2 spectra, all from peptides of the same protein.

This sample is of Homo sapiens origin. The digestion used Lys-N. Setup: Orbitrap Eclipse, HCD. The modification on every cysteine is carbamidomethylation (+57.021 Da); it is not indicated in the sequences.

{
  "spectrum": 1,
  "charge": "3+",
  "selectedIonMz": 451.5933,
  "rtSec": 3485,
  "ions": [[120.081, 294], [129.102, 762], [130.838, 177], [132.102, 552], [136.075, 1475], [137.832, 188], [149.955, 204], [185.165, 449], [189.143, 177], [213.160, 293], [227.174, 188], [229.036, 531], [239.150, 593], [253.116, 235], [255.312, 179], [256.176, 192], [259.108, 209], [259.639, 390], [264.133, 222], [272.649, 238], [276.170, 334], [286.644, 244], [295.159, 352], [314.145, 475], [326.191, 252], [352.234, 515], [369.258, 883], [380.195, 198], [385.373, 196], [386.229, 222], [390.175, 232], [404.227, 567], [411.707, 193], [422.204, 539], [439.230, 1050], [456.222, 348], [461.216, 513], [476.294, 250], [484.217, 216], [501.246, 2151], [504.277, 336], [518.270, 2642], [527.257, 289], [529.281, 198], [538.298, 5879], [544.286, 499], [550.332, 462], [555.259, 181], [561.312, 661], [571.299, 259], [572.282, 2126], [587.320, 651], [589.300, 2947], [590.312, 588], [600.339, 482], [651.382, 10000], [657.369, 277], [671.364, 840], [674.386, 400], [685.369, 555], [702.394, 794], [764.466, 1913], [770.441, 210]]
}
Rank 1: KFQNALLVRYT
Confidence: very high
Peak assignments: 439.23 y3; 538.30 y4; 651.38 y5; 326.19 y5^2; 764.47 y6; 276.17 b2; 404.23 b3; 518.27 b4; 259.64 b4^2; 589.30 b5; 295.16 b5^2; 702.39 b6; 422.20 y3-NH3; 501.25 b4-NH3; 571.30 b5-H2O; 572.28 b5-NH3; 286.64 b5-NH3^2; 685.37 b6-NH3; 561.31 a5; 185.17 internal LV-CO; 213.16 internal LV; 227.17 internal LL; 256.18 internal VR; 314.15 internal QNA; 369.26 internal LVR; 390.18 internal FQN; 461.22 internal FQNA; 120.08 immonium F; 136.08 immonium Y

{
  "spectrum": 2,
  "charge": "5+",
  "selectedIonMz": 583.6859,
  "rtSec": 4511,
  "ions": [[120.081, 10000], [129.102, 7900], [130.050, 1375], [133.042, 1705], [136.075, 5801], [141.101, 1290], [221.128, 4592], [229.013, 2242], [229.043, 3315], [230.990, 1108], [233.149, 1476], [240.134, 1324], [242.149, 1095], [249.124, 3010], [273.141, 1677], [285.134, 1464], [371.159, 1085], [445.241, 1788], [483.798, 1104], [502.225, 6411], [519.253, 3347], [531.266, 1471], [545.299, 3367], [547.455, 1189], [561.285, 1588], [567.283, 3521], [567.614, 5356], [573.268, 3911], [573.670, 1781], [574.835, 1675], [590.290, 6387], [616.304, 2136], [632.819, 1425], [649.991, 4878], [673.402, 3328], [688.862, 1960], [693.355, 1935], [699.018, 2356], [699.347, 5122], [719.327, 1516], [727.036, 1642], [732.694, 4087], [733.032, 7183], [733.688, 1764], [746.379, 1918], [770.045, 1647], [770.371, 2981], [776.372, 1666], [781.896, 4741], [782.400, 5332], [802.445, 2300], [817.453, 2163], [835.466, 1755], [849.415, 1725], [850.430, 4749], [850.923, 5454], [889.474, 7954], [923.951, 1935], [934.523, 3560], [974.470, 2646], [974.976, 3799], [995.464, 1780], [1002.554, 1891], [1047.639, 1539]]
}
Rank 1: KEFNAETFTFHADICTLSEKERQI
Confidence: very high
Peak assignments: 545.30 y4; 673.40 y5; 802.45 y6; 889.47 y7; 445.24 y7^2; 1002.55 y8; 688.86 y11^2; 746.38 y12^2; 781.90 y13^2; 850.43 y14^2; 567.28 y14^3; 923.95 y15^2; 616.30 y15^3; 974.47 y16^2; 649.99 y16^3; 699.02 y17^3; 732.69 y18^3; 519.25 b4; 590.29 b5; 719.33 b6; 242.15 y2-H2O; 240.13 b2-H2O; 502.23 b4-NH3; 573.27 b5-NH3; 221.13 internal TF-CO; 249.12 internal TF; 285.13 internal FH; 120.08 immonium F; 133.04 immonium C(cam); 567.61 y14^3 isotope; 699.35 y17^3 isotope; 733.03 y18^3 isotope; 782.40 y13^2 isotope; 974.98 y16^2 isotope

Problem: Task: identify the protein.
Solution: Albumin (ALB, P02768).

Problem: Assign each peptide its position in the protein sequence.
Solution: KFQNALLVRYT (426-436), KEFNAETFTFHADICTLSEKERQI (524-547).

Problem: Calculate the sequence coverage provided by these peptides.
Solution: Residue count: 35 covered of 609 total (6%).